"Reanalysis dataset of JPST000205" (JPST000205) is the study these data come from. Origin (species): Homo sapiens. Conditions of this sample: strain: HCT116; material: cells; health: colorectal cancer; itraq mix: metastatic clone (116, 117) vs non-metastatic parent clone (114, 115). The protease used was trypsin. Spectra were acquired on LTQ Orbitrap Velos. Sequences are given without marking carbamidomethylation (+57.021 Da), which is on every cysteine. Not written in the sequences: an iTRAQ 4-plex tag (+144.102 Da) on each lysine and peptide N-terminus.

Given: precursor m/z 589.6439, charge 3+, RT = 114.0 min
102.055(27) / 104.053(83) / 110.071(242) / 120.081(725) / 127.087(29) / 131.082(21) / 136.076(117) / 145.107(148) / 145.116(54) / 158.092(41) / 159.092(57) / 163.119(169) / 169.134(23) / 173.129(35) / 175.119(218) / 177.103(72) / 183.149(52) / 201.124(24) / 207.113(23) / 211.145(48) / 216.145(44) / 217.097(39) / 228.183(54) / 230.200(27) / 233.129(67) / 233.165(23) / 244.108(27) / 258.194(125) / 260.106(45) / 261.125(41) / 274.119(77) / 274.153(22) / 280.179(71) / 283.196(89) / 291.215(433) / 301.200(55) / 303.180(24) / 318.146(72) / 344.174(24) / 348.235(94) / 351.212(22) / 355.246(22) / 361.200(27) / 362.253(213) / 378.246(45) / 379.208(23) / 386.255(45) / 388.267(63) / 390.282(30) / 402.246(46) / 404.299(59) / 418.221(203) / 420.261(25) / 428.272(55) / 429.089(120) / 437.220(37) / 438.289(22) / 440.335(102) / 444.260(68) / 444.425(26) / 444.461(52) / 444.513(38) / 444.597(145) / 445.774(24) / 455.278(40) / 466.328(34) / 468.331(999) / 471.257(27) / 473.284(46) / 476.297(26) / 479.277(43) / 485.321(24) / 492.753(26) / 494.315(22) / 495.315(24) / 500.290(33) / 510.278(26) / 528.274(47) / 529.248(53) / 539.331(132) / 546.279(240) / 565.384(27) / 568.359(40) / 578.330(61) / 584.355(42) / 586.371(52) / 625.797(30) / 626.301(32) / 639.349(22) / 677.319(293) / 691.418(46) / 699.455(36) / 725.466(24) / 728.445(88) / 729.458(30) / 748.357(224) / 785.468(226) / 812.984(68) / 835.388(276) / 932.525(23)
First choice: LPLPYGFSAMQGWR
ID confidence: 99%
Mods: only the fixed ones; Formula: C81[13C]3H123N20[15N]O19S; Matched intensity: 55%; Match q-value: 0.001; Protein: Protein phosphatase 1G (PPM1G, O15355)
Peak assignments: 104.053 M immonium, 120.081 F immonium, 136.076 Y immonium, 145.107 tag ion, 158.092 y1-NH3, 159.092 W immonium, 175.119 y1, 183.149 int PL-CO, 211.145 int PL, 230.200 a1, 233.129 int PY-CO, 244.108 int GW, 258.194 b1, 260.106 int MQ, 261.125 int PY, 318.146 int PYG, 344.174 y2-NH3, 355.246 b2, 361.200 y2, 418.221 y3, 440.335 a3, 468.331 b3, 471.257 int PLPY, 528.274 y4-H2O, 529.248 y4-NH3, 546.279 y4, 565.384 b4, 677.319 y5, 728.445 b5, 729.458 b5 M+1, 748.357 y6, 785.468 b6, 835.388 y7